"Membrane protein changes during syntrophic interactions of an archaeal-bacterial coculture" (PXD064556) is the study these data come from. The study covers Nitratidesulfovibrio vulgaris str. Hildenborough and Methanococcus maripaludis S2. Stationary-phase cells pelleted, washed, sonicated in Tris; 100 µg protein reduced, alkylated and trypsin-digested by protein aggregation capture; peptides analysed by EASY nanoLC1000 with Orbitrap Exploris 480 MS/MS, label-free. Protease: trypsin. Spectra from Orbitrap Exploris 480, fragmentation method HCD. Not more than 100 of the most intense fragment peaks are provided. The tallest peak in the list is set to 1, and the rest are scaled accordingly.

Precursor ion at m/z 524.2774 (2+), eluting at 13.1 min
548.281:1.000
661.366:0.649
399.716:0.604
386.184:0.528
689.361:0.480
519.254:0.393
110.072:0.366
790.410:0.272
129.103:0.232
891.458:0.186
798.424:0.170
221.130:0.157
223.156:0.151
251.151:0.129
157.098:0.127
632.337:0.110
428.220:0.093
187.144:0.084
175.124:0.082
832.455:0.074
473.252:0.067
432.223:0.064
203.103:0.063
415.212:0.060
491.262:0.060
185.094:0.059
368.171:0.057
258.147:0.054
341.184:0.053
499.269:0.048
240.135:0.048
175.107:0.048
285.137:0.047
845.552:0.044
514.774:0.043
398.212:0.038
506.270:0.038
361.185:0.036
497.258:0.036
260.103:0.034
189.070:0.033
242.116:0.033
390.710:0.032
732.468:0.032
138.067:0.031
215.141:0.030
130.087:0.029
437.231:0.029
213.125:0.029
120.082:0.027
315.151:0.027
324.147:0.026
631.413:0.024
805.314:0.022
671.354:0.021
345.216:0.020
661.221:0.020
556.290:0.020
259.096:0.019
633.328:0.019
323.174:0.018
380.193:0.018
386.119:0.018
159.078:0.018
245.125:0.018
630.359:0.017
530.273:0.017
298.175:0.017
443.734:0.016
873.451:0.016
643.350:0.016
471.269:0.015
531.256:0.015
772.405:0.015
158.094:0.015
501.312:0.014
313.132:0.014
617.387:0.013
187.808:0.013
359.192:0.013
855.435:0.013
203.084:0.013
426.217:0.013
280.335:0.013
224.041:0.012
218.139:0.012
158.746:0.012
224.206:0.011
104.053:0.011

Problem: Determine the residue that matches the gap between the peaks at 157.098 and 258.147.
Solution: The residue mass of threonine (T) is 101.048, which matches the gap of 101.049.

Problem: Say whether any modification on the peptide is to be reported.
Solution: No, there is none to report.

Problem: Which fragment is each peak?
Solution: a2 = 129.10 | b2 = 157.10 | y1-NH3 = 158.09 | b3-H2O = 240.14 | b3 = 258.15 | b4-H2O = 341.18 | b4 = 359.19 | y3 = 361.19 | y4 = 432.22 | y9-H2O++ = 437.23 | y5 = 519.25 | y6 = 632.34 | y7-H2O = 671.35 | y7 = 689.36 | y8-H2O = 772.41 | y8 = 790.41 | y9-H2O = 873.45 | y9 = 891.46

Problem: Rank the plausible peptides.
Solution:
1) GVTTGISAADR (confidence 99%)

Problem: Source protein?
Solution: Riboflavin biosynthesis protein RibBA (ribAB, Q72CT4, Nitratidesulfovibrio vulgaris), residues 94 to 104.